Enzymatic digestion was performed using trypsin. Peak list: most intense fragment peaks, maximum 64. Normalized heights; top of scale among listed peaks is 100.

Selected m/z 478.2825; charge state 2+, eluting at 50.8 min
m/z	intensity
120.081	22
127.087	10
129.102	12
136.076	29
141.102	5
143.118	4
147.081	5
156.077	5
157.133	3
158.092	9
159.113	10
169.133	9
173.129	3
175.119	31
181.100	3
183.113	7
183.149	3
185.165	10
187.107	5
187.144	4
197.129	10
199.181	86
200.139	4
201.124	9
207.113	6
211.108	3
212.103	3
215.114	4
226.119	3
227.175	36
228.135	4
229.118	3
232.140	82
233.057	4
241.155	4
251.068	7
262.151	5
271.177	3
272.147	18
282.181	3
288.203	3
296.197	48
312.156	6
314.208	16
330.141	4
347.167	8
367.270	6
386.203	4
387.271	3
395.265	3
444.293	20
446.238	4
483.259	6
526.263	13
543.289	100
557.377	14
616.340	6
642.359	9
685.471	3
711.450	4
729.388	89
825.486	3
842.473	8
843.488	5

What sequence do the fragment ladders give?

The precursor m/z of 478.2825 at charge 2+ translates to a neutral mass of 954.550 Da.

y ions in order from the C-terminus, measured from water plus a proton (19.018):
y1 175.119: +156.101 = R
y2 232.140: +57.021 = G
y3 347.167: +115.027 = D
y4 446.238: +99.071 = V
y5 543.289: +97.051 = P
y6 642.359: +99.070 = V
y7 729.388: +87.029 = S
y8 842.473: +113.085 = L/I
Final y -> MH+: 113.08 = L/I

b series, reading in from the N-terminus, initial value a proton (1.007):
b2 227.175: +226.168 = perhaps L/I + L/I
b3 314.208: +87.033 = S

The peptide comes out as LLSVPVDGR, calculated mass 954.550 Da. The mass differences alone cannot distinguish L from I.

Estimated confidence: 0.99
Fragment annotation:
  158.092 y1-NH3
  159.113 internal SV-CO
  169.133 internal VP-CO
  173.129 internal LS-CO
  175.119 y1
  183.113 internal LS-H2O
  187.107 internal SV
  197.129 internal VP
  199.181 a2
  201.124 internal LS
  215.114 y2-NH3
  227.175 b2
  232.140 y2
  272.147 y5²⁺
  296.197 b3-H2O
  312.156 internal PVD
  314.208 b3
  330.141 y3-NH3
  347.167 y3
  395.265 b4-H2O
  446.238 y4
  526.263 y5-NH3
  543.289 y5
  642.359 y6
  729.388 y7
  842.473 y8